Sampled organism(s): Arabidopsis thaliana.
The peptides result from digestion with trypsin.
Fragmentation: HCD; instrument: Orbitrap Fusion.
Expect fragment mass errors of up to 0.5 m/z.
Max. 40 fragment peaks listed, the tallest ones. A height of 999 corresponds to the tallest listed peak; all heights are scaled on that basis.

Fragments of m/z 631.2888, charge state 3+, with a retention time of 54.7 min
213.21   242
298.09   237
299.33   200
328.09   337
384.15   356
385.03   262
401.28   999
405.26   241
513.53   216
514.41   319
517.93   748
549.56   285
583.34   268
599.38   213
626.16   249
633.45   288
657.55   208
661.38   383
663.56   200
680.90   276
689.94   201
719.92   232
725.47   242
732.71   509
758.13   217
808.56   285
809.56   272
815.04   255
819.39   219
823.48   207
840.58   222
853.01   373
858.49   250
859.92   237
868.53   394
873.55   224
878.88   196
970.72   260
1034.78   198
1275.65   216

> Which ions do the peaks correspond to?
401.28 (y3+ +PER) | 514.41 (y4+ +L) | 661.38 (y5+ +F) | 808.56 (y6+ +M(ox)) | 517.93 (y8++ +PE) | 732.71 (y11++ +WKD) | 840.58 (y13++ +DT) | 213.21 (b2+ +DP) | 328.09 (b3+ +D) | 858.49 (b7+) | 689.94 (b11++) | 725.47 (b6-H2O+) | 680.90 (b11-H2O++)

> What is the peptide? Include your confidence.
DPDTWKDPEM(ox)FLPER
Probability: 0.99

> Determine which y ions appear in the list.
y3, y4, y5, y6, y8, y11 and y13.

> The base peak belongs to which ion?
m/z 401.28, ion y3+, the last 3 residues (PER), charge 1+.